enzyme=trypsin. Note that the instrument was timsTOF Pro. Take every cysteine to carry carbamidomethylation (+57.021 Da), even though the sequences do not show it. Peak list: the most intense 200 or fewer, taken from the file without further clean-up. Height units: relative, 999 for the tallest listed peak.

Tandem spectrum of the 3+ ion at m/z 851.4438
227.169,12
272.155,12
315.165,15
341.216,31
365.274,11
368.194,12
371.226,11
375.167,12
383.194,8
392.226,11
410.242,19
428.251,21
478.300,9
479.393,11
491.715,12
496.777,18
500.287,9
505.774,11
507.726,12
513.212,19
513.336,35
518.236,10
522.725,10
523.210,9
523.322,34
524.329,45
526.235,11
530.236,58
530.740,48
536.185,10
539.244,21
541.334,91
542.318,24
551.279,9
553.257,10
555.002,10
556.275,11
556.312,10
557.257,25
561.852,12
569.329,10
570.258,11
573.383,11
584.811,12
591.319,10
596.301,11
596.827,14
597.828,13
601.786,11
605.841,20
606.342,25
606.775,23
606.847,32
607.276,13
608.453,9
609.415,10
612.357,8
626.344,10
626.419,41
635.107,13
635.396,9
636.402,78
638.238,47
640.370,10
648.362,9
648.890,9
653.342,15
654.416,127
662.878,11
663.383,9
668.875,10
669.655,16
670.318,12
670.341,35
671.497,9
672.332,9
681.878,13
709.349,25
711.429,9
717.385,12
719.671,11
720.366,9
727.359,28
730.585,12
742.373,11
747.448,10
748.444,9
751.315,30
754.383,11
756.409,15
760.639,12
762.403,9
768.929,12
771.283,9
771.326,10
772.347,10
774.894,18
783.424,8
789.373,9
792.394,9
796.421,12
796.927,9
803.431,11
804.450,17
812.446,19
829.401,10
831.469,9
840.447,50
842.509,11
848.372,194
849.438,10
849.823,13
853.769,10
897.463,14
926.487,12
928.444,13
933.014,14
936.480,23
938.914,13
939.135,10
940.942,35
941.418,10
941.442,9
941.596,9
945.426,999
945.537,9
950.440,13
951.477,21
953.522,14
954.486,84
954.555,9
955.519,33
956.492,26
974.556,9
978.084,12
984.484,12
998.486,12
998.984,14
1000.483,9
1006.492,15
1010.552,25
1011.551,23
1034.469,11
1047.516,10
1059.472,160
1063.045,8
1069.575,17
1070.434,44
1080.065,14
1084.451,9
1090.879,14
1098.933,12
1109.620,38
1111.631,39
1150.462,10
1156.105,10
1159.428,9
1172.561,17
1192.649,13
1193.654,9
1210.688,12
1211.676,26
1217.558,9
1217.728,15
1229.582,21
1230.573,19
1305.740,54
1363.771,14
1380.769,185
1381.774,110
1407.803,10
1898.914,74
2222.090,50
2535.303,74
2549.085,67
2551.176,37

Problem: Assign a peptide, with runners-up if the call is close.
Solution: ISIGGLLPDSGVTLGLNPPLDGCMR
Confidence in the match: 0.99

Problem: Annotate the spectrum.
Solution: internal SIGG 315.165; internal IGGL 341.216; b4+ 371.226; internal PLDG 383.194; b5-H2O+ 410.242; b5+ 428.251; a6+ 513.336; y4+ 523.210; b6-H2O+ 523.322; y9++ 530.236; y9++ M+1 530.740; b6+ 541.334; internal PDSGVT 557.257; y11-NH3++ 606.775; y11-NH3++ M+1 607.276; a7+ 626.419; b7-H2O+ 636.402; y5+ 638.238; b7+ 654.416; y6+ 751.315; y7+ 848.372; y18-H2O++ 940.942; y18-H2O++ M+1 941.442; y8+ 945.426; b10+ 953.522; y19++ 1006.492; b11+ 1010.552; b11+ M+1 1011.551; y9+ 1059.472; y20++ 1063.045; b12+ 1109.620; y10+ 1172.561; b13-H2O+ 1192.649; b13-H2O+ M+1 1193.654; b13+ 1210.688; y11+ 1229.582; b14-H2O+ 1305.740; b15+ 1380.769; b15+ M+1 1381.774; y18+ 1898.914; y22-NH3+ 2222.090

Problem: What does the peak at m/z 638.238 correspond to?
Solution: The peak at m/z 638.238 belongs to y5+, i.e. the last 5 residues (DGCMR), charge 1+.

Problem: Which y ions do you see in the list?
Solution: y4, y5, y6, y7, y8, y9, y10, y11, y18, y19 and y20.

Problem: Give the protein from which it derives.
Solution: Sex hormone-binding globulin beta form (SHBGb, A5JUT5, Oncorhynchus mykiss), residues 169 to 193 (shared; other genes: 1).